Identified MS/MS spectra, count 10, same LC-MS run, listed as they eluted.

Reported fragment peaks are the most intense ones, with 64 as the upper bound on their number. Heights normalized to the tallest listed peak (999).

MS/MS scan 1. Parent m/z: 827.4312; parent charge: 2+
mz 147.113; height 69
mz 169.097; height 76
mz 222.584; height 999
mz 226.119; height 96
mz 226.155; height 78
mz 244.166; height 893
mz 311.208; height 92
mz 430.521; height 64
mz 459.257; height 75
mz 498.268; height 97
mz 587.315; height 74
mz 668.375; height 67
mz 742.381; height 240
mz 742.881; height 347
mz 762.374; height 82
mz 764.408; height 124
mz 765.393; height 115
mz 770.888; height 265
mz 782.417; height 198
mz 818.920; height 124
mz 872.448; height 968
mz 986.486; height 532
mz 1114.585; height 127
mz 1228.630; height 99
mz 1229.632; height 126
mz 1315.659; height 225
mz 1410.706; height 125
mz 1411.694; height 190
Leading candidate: IGPASNKNPSTQSQPK
Conf.: 99%
Monoisotopic mass: 1652.8482 Da
Backbone bonds with an ion: 11 of 15
Measured neutral mass: 1652.848 Da
Identified fragments: y8 at 872.448; y2 at 244.166; y9 at 986.486; y14++ isotope at 742.881; y15++ at 770.888; y14++ at 742.381; y12 at 1315.659; b8 at 782.417; y10 at 1114.585; y11 isotope at 1229.632; b14 at 1410.706; b8-H2O at 764.408; parent-NH3++ at 818.920; b8-NH3 at 765.393; y11 at 1228.630; internal PASNK at 498.268; internal QP at 226.119; y15-NH3++ at 762.374; y2-H2O at 226.155; internal PA at 169.097; y4 at 459.257; y5 at 587.315; y1 at 147.113; b7 at 668.375

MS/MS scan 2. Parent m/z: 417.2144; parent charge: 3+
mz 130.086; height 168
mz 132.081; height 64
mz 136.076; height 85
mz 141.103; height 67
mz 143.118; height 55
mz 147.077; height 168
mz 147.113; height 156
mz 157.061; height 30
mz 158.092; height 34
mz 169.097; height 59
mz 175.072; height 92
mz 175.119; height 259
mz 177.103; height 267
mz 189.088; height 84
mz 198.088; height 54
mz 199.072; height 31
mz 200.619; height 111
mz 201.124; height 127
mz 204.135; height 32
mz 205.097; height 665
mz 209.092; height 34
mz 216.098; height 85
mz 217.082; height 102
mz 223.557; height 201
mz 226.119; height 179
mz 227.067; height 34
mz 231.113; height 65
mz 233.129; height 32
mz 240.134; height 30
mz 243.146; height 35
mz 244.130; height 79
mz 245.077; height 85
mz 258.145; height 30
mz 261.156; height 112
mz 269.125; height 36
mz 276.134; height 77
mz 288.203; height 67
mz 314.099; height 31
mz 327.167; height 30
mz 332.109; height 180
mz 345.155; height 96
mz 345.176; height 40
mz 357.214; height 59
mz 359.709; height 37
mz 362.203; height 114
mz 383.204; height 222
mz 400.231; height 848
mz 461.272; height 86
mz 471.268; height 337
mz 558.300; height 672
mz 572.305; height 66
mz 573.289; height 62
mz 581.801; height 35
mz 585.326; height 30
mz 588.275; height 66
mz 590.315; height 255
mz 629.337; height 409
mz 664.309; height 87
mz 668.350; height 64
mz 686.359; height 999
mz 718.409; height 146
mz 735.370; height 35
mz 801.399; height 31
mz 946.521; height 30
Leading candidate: SSEDLKEVTNK
Conf.: 99%
Monoisotopic mass: 1248.6198 Da
Backbone bonds with an ion: 9 of 10
Measured neutral mass: 1248.621 Da
Identified fragments: y5 at 590.315; a2 at 147.077; y1-NH3 at 130.086; y1 at 147.113; y6 at 718.409; y3 at 362.203; y2 at 261.156; b2 at 175.072; y4 at 461.272; y2-NH3 at 244.130; y5-H2O at 572.305; y5-NH3 at 573.289; y3-NH3 at 345.176; y6++ at 359.709; y2-H2O at 243.146; y10++ at 581.801; b2-H2O at 157.061; y8 at 946.521

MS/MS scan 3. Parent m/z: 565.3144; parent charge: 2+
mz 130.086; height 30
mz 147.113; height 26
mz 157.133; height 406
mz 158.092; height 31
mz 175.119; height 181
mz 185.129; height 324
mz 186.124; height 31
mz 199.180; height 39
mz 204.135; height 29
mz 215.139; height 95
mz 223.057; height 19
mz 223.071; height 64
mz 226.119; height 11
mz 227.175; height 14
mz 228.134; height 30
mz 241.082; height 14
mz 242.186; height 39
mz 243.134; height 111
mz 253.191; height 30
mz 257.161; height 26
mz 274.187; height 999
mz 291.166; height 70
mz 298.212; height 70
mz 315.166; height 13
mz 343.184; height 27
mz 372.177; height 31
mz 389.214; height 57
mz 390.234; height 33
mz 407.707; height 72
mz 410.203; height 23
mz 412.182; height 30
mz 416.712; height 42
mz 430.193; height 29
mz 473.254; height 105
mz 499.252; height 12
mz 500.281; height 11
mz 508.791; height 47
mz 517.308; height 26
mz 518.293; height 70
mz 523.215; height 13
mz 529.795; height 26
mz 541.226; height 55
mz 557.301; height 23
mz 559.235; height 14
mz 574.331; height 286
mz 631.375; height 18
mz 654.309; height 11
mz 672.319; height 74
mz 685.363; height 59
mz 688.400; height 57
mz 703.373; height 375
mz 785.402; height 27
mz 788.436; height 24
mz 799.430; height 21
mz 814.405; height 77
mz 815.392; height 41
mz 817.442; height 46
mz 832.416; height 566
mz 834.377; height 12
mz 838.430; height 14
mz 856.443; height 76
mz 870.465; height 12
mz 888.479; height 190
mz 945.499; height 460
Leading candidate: ALLEEGKDVR
Conf.: 99%
Monoisotopic mass: 1128.6139 Da
Backbone bonds with an ion: 9 of 9
Measured neutral mass: 1128.614 Da
Identified fragments: y2 at 274.187; y7 at 832.416; y8 at 945.499; a2 at 157.133; y6 at 703.373; b2 at 185.129; y5 at 574.331; y1 at 175.119; internal LE at 243.134; y8++ at 473.254; internal LE-CO at 215.139; y7-H2O at 814.405; b8 at 856.443; y7-H2O++ at 407.707; b3 at 298.212; y6-H2O at 685.363; y3 at 389.214; y7++ at 416.712; y7-NH3 at 815.392; internal LL-CO at 199.180; internal LEE at 372.177; internal GK at 186.124; y1-NH3 at 158.092; internal EGKD at 430.193; y6-H2O++ at 343.184; y4 at 517.308; y2-NH3 at 257.161; y9++ at 529.795; y5-NH3 at 557.301; internal LL at 227.175; b8-H2O at 838.430; internal EGK at 315.166; y4-NH3 at 500.281

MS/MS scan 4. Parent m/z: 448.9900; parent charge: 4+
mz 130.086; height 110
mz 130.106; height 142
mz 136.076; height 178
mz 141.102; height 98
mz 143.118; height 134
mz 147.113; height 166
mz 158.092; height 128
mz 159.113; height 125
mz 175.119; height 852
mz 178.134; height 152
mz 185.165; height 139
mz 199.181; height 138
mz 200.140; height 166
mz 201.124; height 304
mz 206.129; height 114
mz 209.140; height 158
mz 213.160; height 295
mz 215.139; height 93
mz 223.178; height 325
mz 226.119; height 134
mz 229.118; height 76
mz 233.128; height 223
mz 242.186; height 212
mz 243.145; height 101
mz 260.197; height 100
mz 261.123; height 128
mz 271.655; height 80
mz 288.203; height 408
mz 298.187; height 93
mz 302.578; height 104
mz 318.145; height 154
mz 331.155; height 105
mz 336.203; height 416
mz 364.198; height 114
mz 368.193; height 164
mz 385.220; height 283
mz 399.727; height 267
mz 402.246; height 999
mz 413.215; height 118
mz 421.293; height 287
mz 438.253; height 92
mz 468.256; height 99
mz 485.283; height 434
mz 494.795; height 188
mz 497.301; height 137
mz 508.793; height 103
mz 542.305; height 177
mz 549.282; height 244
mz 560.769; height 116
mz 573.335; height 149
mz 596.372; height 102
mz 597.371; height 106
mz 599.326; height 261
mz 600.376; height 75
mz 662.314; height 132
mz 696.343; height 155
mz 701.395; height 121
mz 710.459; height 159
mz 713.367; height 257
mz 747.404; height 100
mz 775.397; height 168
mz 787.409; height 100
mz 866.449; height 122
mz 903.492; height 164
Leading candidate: IKTDKPYGINGGM(ox)NLR
Conf.: 90%
Monoisotopic mass: 1791.9302 Da
Backbone bonds with an ion: 7 of 15
Measured neutral mass: 1791.931 Da
Identified fragments: y3 at 402.246; y1 at 175.119; y4-CH4SO at 485.283; y2 at 288.203; y3-NH3 at 385.220; y6-CH4SO at 599.326; y7-CH4SO at 713.367; y4 at 549.282; b2 at 242.186; Y immonium at 136.076; y5-CH4SO at 542.305; b8 at 903.492; internal PYG at 318.145; y1-NH3 at 158.092; b9++ at 508.793

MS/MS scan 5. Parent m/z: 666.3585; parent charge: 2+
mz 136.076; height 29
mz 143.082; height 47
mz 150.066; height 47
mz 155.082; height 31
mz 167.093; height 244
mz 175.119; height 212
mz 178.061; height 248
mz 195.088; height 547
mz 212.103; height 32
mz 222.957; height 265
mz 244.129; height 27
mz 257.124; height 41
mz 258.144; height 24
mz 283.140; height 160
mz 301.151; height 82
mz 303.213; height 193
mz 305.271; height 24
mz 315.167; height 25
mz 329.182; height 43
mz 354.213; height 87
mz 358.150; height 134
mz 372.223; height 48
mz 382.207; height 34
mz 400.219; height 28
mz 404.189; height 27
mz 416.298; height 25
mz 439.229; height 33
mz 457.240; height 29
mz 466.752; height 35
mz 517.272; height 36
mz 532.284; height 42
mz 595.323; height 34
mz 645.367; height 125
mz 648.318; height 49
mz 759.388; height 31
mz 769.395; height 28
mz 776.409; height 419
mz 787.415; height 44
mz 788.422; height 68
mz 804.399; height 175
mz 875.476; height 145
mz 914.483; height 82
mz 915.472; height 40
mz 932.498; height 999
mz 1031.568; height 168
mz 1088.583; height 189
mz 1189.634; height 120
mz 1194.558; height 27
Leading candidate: AATGVGVMLNDRK
Conf.: 99%
Monoisotopic mass: 1330.7027 Da
Backbone bonds with an ion: 10 of 12
Measured neutral mass: 1330.702 Da
Identified fragments: y8 at 932.498; y6 at 776.409; y2 at 303.213; y10 at 1088.583; y9 at 1031.568; b4-H2O at 283.140; y7 at 875.476; y5 at 645.367; y11 at 1189.634; b4 at 301.151; b10 at 914.483; a5 at 372.223; b2 at 143.082; internal ATGV at 329.182; y4 at 532.284; y8-NH3 at 915.472; y8++ at 466.752; y11++ at 595.323; b5-H2O at 382.207; b6-H2O at 439.229; y6-NH3 at 759.388; b6 at 457.240; b5 at 400.219; b3 at 244.129; internal TGVG at 315.167; internal TGV at 258.144

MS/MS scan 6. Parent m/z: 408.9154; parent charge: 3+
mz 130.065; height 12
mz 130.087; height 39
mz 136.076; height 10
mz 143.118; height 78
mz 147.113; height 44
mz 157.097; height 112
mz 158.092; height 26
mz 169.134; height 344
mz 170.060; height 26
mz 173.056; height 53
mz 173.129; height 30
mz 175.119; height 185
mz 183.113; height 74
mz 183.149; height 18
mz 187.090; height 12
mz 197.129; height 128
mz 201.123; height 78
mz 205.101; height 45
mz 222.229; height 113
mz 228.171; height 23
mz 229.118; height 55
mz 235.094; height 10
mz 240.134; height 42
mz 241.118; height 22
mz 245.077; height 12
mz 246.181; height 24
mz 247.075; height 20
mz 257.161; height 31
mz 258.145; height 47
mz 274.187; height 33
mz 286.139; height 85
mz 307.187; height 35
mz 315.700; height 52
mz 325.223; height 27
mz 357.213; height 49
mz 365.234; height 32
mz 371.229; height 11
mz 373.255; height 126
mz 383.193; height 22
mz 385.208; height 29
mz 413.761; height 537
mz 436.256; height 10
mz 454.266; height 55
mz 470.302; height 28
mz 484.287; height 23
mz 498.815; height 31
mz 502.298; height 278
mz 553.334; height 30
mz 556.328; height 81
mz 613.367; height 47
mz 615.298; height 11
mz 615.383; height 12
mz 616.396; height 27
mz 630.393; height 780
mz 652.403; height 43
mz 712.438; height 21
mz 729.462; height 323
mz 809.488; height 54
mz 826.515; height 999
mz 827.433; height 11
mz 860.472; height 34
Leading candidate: IDGLPVKEVVR
Conf.: 99%
Monoisotopic mass: 1223.7238 Da
Backbone bonds with an ion: 10 of 10
Measured neutral mass: 1223.724 Da
Identified fragments: y7 at 826.515; y5 at 630.393; y7++ at 413.761; internal PV-CO at 169.134; y6 at 729.462; y4 at 502.298; y1 at 175.119; internal PV at 197.129; y3 at 373.255; b3 at 286.139; y10++ at 556.328; a2 at 201.123; b2 at 229.118; internal PVKE at 454.266; y7-NH3 at 809.488; internal DG at 173.056; y5++ at 315.700; internal VKE at 357.213; y5-NH3 at 613.367; a3 at 258.145; internal PVKEVV at 652.403; y5-NH3++ at 307.187; y2 at 274.187; y6++ at 365.234; y9++ at 498.815; y2-NH3 at 257.161; internal PVKEV at 553.334; y8++ at 470.302; internal PVK at 325.223; y1-NH3 at 158.092; y4-H2O at 484.287; internal VK at 228.171; internal DGLP at 383.193; y6-NH3 at 712.438

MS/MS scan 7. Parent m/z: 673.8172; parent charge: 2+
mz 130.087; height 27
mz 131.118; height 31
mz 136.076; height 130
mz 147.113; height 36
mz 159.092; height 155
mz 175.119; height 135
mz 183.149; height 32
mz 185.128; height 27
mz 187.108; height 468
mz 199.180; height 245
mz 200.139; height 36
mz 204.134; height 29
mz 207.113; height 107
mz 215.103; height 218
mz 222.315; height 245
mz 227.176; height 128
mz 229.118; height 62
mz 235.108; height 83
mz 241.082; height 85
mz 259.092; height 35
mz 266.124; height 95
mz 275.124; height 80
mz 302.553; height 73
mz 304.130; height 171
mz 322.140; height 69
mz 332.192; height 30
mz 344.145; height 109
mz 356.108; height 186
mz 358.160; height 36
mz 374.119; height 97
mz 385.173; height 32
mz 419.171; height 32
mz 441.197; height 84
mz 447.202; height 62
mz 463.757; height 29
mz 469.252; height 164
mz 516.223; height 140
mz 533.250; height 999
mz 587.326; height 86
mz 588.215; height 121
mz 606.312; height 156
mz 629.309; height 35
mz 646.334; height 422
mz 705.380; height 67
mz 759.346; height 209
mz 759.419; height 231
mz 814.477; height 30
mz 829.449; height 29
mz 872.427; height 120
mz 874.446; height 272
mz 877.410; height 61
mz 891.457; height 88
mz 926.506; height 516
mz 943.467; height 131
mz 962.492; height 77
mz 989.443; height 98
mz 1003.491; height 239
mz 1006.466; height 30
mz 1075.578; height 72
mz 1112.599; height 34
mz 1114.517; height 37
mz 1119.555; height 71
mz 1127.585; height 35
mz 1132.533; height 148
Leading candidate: DVEEDIIPTC(cam)R
Conf.: 99%
Monoisotopic mass: 1345.6184 Da
Backbone bonds with an ion: 7 of 10
Measured neutral mass: 1345.620 Da
Identified fragments: y4 at 533.250; a2 at 187.108; y5 at 646.334; y7 at 874.446; internal II-CO at 199.180; y8 at 1003.491; y6 at 759.419; b2 at 215.103; internal EED-H2O at 356.108; y9 at 1132.533; y4-NH3 at 516.223; y1 at 175.119; internal II at 227.176; b5 at 588.215; b3 at 344.145; internal EED at 374.119; internal EE-H2O at 241.082; internal VE at 229.118; y9-H2O at 1114.517; internal VEE at 358.160; internal EE at 259.092; y5-NH3 at 629.309; y3-NH3 at 419.171

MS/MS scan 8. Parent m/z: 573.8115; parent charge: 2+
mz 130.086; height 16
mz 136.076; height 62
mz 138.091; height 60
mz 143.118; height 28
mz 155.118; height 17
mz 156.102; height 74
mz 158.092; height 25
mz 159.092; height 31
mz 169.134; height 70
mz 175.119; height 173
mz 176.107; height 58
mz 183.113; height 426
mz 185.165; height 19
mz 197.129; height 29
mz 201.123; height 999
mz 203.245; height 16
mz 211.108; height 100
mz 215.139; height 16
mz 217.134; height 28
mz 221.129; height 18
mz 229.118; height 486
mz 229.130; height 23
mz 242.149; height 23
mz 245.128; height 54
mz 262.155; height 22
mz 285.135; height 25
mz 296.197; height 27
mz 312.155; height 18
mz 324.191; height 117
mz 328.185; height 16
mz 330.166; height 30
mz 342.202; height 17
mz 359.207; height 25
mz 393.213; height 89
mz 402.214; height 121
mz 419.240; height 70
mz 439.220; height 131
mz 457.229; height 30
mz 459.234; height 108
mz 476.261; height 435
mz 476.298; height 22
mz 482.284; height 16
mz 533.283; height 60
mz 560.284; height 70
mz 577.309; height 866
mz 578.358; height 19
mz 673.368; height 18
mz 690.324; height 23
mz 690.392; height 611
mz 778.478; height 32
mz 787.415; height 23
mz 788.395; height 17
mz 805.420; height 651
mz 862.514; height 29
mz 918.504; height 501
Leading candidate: EVLDITGPFR
Conf.: 99%
Monoisotopic mass: 1145.6081 Da
Backbone bonds with an ion: 7 of 9
Measured neutral mass: 1145.608 Da
Identified fragments: a2 at 201.123; y5 at 577.309; y7 at 805.420; y6 at 690.392; y8 at 918.504; b2 at 229.118; y4 at 476.261; y1 at 175.119; b4-H2O at 439.220; y3-NH3 at 402.214; b3-H2O at 324.191; y4-NH3 at 459.234; b2-H2O at 211.108; y5-NH3 at 560.284; y3 at 419.240; internal PF at 245.128; b4 at 457.229; internal DIT at 330.166; internal IT-H2O at 197.129; internal PF-CO at 217.134; y1-NH3 at 158.092; y7-H2O at 787.415; internal DIT-H2O at 312.155; y6-NH3 at 673.368; y7-NH3 at 788.395; b3 at 342.202; internal VLD at 328.185; internal IT at 215.139

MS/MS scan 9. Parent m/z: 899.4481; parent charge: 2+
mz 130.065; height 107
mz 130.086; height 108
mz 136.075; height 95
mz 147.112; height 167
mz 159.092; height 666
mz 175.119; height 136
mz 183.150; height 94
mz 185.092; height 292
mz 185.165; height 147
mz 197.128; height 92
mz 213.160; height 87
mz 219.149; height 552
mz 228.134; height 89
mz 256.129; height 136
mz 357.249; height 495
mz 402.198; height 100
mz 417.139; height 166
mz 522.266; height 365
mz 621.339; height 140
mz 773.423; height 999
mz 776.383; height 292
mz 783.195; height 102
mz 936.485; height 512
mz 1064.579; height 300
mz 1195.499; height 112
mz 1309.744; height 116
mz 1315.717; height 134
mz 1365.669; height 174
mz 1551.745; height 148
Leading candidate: FVWDDAKYPTMSPLK
Conf.: 99%
Monoisotopic mass: 1796.8807 Da
Backbone bonds with an ion: 7 of 14
Measured neutral mass: 1796.882 Da
Identified fragments: y7 at 773.423; W immonium at 159.092; a2 at 219.149; y8 at 936.485; y3 at 357.249; y9 at 1064.579; y13++ at 776.383; internal SP at 185.092; y12 at 1365.669; y1 at 147.112; internal WDD at 417.139; y13 at 1551.745; y1-NH3 at 130.086; Y immonium at 136.075

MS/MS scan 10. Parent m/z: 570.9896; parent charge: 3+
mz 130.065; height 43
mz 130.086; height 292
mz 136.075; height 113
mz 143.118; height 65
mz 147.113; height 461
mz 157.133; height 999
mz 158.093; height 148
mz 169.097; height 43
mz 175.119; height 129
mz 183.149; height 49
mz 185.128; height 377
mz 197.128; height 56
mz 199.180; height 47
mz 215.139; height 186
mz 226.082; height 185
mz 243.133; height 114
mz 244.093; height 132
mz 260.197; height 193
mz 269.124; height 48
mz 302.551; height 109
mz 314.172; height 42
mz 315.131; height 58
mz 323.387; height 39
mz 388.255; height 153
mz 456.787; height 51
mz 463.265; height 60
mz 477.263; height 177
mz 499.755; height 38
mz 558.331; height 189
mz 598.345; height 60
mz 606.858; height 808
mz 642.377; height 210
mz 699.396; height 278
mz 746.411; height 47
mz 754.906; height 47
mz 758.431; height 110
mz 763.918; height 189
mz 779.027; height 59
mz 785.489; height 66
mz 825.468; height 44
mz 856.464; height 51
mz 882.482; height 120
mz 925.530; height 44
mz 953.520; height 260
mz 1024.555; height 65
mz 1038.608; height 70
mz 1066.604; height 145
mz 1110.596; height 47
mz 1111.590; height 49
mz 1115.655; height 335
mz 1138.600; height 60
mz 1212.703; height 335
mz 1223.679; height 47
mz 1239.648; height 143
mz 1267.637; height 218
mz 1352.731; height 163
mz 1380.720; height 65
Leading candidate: ALENAPPVRDFIGALK
Conf.: 99%
Monoisotopic mass: 1709.9465 Da
Backbone bonds with an ion: 9 of 15
Measured neutral mass: 1709.947 Da
Identified fragments: a2 at 157.133; y11++ at 606.858; y1 at 147.113; b2 at 185.128; y10 at 1115.655; y11 at 1212.703; y1-NH3 at 130.086; y13++ at 699.396; y12++ at 642.377; y2 at 260.197; y10++ at 558.331; y14++ at 763.918; internal LE-CO at 215.139; internal EN-H2O at 226.082; a13 at 1352.731; y4 at 388.255; internal EN at 244.093; internal LE at 243.133; b13 at 1380.720; y11-NH3++ at 598.345; internal ENA at 315.131; internal PV at 197.128; y7-NH3 at 746.411; y14-H2O++ at 754.906; internal AP at 169.097; b3 at 314.172

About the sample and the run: organism=Cajanus cajan. The sample: material: leaf. The digesting enzyme was trypsin. The experiment used Q Exactive HF as its mass spectrometer.